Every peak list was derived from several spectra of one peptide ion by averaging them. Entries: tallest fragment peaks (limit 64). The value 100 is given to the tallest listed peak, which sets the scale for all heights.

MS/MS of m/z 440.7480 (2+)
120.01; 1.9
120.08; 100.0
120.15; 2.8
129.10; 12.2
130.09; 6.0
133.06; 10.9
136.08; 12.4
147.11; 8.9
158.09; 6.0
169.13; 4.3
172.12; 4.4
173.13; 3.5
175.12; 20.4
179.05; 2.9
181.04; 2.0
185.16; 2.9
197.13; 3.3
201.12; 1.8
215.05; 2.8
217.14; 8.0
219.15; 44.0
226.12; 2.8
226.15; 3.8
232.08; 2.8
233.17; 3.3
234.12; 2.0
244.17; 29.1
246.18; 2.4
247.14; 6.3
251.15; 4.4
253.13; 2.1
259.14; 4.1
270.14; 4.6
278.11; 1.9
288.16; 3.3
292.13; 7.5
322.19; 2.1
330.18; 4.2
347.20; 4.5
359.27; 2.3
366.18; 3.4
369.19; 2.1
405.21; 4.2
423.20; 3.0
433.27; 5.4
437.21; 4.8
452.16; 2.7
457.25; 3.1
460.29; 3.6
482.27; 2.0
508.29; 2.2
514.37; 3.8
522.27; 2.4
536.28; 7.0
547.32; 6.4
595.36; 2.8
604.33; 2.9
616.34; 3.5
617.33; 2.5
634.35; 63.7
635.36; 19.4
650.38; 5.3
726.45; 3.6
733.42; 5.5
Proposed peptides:
  FVSSLATR 0.99
Molecular formula: C39H65N11O12
Monoisotopic mass: 879.4814 Da
Matched intensity: 59%
Source protein: Probable ATP-binding protein YbiT (ybiT, P0A9U3)
Order not fixed by the main ion series: A6-T7
Ion assignments: 120.08 (imm. F), 158.09 (y1-17), 173.13 (internal SL-28), 175.12 (y1), 201.12 (internal SL), 219.15 (a2), 247.14 (b2), 259.14 (y2-17), 270.14 (internal SSL-18), 288.16 (internal SSL), 330.18 (y3-17), 347.20 (y3), 460.29 (y4), 547.32 (y5), 616.34 (y6-18), 634.35 (y6), 635.36 (y6 isotope), 733.42 (y7)

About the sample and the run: The specimen is from Escherichia coli. Precursor fragmentation: HCD.